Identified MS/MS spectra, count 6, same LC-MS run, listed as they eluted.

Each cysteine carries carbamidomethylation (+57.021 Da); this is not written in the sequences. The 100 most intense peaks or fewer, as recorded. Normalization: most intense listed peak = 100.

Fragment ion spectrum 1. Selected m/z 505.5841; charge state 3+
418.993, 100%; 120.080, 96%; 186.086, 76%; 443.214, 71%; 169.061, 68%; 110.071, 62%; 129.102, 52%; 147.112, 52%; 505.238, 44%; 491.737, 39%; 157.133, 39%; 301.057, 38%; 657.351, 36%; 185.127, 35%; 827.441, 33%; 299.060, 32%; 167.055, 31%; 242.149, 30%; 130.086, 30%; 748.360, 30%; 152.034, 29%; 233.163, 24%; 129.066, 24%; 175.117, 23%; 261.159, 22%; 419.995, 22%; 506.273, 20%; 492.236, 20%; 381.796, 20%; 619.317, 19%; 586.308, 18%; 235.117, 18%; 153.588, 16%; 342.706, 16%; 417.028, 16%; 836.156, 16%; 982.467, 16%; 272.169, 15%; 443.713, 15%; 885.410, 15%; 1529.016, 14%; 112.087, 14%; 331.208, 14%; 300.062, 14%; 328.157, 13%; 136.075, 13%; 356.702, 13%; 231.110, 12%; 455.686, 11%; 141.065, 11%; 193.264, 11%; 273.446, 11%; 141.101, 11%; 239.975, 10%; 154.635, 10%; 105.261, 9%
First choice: GQFLSPHEMGNAVK (90%)
Share of listed intensity explained: 42%; Protein's organism: Nitrospira moscoviensis
Labelled peaks: {"120.08": "imm. F", "186.09": "b2", "443.21": "y8++", "169.06": "b2-NH3", "110.07": "imm. H", "129.10": "y1-H2O", "147.11": "y1", "491.74": "y9++", "130.09": "y1-NH3", "748.36": "y7", "492.24": "y9++ isotope", "619.32": "y6", "982.47": "y9", "443.71": "y8++ isotope", "885.41": "y8"}

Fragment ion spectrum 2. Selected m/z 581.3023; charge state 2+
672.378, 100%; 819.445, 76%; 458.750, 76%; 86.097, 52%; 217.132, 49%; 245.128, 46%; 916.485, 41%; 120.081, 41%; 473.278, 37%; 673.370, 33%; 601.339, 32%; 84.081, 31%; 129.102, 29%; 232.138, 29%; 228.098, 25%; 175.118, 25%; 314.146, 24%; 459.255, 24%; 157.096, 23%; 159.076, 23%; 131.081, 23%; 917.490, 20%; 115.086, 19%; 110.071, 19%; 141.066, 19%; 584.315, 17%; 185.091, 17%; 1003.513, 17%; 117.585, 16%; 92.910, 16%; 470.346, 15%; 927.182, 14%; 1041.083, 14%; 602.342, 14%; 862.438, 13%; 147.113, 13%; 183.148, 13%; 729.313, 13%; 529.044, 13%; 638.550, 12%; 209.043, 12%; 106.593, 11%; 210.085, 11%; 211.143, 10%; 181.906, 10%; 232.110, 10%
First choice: GTSPFAQQLGR (99%)
Share of listed intensity explained: 69%; Protein's organism: Nitrospira moscoviensis
Labelled peaks: {"672.38": "y6", "819.45": "y7", "458.75": "y8++", "86.10": "imm. L/I", "217.13": "internal-PF-CO", "245.13": "internal-PF", "916.49": "y8", "120.08": "imm. F", "473.28": "y4", "601.34": "y5", "232.14": "y2", "228.10": "b3-H2O", "175.12": "y1", "459.26": "y8++ isotope", "157.10": "internal-SP-CO", "159.08": "b2", "131.08": "a2", "917.49": "y8 isotope", "141.07": "b2-H2O", "584.32": "y5-NH3", "185.09": "internal-SP", "1003.51": "y9", "602.34": "y5 isotope"}

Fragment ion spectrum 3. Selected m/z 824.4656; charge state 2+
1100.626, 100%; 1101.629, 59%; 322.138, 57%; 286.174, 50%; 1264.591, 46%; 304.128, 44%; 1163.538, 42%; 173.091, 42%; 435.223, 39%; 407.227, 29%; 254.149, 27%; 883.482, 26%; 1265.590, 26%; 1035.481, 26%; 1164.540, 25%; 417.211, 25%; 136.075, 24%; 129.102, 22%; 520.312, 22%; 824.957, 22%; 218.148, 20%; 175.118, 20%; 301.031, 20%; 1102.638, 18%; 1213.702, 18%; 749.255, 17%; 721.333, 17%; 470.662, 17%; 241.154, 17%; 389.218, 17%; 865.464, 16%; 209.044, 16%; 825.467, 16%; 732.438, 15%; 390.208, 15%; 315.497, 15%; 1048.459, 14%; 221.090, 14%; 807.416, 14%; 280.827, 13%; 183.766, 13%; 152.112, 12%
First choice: YGTLLPDKTIQSIAK (90%)
Share of listed intensity explained: 42%; Protein's organism: Nitrospira moscoviensis
Labelled peaks: {"1100.63": "y10", "1101.63": "y10 isotope", "322.14": "b3", "304.13": "b3-H2O", "435.22": "b4", "407.23": "a4", "417.21": "b4-H2O", "136.08": "imm. Y", "129.10": "y1-H2O", "218.15": "y2", "1102.64": "y10 2nd isotope", "1213.70": "y11", "221.09": "b2"}

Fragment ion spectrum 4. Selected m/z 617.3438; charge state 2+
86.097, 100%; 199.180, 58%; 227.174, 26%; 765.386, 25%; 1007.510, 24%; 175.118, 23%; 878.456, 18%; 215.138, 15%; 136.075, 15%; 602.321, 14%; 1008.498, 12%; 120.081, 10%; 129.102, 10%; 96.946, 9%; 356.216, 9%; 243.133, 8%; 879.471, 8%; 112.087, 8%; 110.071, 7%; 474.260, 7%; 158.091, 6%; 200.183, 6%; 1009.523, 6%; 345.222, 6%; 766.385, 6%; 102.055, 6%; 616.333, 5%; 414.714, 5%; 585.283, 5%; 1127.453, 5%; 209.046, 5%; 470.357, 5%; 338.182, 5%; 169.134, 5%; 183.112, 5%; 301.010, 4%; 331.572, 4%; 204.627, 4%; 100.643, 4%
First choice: LLELYQEAVR (99%)
Share of listed intensity explained: 76%; Protein's organism: Nitrospira moscoviensis
Labelled peaks: {"86.10": "imm. L/I", "199.18": "a2", "227.17": "b2", "765.39": "y6", "1007.51": "y8", "175.12": "y1", "878.46": "y7", "215.14": "internal-LE-CO", "136.08": "imm. Y", "602.32": "y5", "356.22": "b3", "243.13": "internal-LE", "112.09": "imm. R-NH3", "474.26": "y4", "158.09": "y1-NH3", "200.18": "a2 isotope", "345.22": "y3", "766.39": "y6 isotope", "102.06": "imm. E", "585.28": "y5-NH3"}

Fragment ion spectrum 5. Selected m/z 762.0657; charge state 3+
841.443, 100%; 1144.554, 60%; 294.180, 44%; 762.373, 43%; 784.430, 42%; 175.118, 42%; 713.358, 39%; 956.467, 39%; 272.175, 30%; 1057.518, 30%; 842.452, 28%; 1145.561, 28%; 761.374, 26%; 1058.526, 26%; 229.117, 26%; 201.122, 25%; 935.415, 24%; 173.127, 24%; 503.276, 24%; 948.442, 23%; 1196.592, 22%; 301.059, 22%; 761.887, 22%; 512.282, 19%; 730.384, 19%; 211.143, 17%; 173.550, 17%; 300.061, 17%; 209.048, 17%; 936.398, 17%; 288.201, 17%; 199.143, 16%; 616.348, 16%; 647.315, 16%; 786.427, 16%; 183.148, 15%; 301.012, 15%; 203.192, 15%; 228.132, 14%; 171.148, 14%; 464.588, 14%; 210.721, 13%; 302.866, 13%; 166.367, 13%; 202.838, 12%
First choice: QGTKFPAPLTVSTDGPAAQELR (90%)
Share of listed intensity explained: 52%; Protein's organism: Nitrospira moscoviensis
Labelled peaks: {"841.44": "y8", "1144.55": "y11", "784.43": "y7", "175.12": "y1", "713.36": "b7-NH3", "956.47": "y9", "1057.52": "y10", "842.45": "y8 isotope", "1145.56": "y11 isotope", "1058.53": "y10 isotope", "201.12": "internal-TV", "173.13": "internal-TV-CO", "512.28": "b10-H2O++", "730.38": "b7", "211.14": "internal-PL", "288.20": "y2", "616.35": "y5", "183.15": "internal-PL-CO"}

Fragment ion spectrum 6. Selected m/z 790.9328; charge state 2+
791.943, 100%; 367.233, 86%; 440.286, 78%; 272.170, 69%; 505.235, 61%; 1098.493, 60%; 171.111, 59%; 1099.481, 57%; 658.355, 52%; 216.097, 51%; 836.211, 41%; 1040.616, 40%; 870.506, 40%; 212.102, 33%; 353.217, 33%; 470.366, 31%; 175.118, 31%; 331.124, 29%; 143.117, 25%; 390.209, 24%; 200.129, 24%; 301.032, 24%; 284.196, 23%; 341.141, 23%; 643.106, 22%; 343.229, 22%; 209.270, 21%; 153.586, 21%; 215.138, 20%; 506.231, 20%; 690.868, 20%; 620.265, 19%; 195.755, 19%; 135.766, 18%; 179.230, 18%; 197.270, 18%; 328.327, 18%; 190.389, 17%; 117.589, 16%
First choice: LSPNEGLLVGLSEPR (90%)
Share of listed intensity explained: 18%; Protein's organism: Nitrospira moscoviensis
Labelled peaks: {"272.17": "y2", "658.36": "y6", "1040.62": "y10", "870.51": "y8", "175.12": "y1", "690.87": "y13++"}

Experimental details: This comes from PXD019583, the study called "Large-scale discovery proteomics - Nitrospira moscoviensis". Taxonomy: Nitrospira moscoviensis. Recorded for this sample: run type: fraction series; strain: M-1; genome: NZ_CP011801.1; material: cells; medium: NOB mineral salts medium with nitrite; setting: membrane bioreactor, steady state; extract: soluble protein fraction, high pH reversed-phase fractionated; fraction: high pH fraction 5. The proteins had been digested by trypsin. Acquisition instrument: Q Exactive.